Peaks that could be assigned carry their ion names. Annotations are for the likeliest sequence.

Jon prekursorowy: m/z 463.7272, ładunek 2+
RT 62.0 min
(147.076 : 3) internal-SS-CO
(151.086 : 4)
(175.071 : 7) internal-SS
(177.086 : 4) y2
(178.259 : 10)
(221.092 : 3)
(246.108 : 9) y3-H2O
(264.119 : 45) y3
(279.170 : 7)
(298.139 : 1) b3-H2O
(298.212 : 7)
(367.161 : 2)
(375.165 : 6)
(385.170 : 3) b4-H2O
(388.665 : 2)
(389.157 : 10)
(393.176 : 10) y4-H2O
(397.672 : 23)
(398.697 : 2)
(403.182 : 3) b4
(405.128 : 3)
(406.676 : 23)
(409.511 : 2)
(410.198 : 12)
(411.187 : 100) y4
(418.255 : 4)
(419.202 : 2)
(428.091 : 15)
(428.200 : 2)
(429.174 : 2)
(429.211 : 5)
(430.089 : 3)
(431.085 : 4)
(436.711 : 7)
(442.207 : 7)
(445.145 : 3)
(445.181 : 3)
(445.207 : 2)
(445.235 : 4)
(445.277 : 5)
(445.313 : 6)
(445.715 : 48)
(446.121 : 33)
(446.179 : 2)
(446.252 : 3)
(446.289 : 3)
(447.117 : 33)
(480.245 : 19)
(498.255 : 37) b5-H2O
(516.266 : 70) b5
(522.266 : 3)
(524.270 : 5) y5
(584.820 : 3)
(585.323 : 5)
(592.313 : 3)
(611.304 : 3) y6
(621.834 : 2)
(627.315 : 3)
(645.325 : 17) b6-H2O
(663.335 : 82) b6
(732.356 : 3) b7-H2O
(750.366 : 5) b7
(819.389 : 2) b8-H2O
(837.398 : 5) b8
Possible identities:
#1 ESVSIFSSA [confident]
Modified residues: none; Elemental formula: C40H63N9O16; Monoisotopic mass: 925.4393 Da; Error: +0.6 ppm; Explained intensity: 54%; Bond coverage: 6 of 8; From protein: Methylsterol monooxygenase 1 (MSMO1, Q15800); Measured neutral mass: 925.440 Da; Order not shown by the fragments: E1-V3

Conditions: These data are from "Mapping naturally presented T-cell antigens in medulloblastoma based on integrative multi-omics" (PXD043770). The sample was sourced from Homo sapiens. Experimental condition: material: brain tumor tissue; clinical group: medulloblastoma; extract: HLA class I immunoprecipitation (W6/32). Peptides analyzed as is, no protease digest. The mass spectrometer used was Orbitrap Fusion Lumos, with CID as the fragmentation method.